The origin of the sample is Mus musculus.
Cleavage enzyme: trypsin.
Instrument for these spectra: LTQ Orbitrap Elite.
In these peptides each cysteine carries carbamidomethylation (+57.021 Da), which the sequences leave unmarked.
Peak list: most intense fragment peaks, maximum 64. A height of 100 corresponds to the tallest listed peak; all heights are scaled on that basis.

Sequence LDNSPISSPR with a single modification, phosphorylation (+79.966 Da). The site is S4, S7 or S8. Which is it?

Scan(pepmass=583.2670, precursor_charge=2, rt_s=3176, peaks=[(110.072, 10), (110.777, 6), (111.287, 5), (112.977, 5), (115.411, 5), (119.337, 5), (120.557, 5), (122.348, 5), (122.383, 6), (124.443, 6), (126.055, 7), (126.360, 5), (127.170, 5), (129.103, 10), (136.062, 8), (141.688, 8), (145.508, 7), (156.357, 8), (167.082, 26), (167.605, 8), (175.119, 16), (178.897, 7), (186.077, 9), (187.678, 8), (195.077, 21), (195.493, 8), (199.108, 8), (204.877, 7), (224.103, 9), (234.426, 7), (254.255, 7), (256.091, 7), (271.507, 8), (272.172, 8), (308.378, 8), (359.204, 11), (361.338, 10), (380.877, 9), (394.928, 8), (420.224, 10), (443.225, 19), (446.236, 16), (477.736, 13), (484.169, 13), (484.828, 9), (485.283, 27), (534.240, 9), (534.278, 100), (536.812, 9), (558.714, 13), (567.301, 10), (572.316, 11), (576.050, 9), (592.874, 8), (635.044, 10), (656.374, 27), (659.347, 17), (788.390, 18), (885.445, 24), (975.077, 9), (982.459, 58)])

It sits on S4: LDNS(ph)PISSPR. On the basis of y(4) at 446.236 and y(6) at 656.374, the site that fits is S4, not S7. y(3) at 359.204, y(4) at 446.236 and y(6) at 656.374 can be matched with the modification on S4, but not with it on S8.

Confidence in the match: confident, 99%
Fragment annotation: 175.12 y(1), 272.17 y(2), 359.20 y(3), 420.22 y(8)-H3PO4^2, 446.24 y(4), 477.74 y(9)-H3PO4^2, 534.28 precursor-H3PO4^2, 656.37 y(6)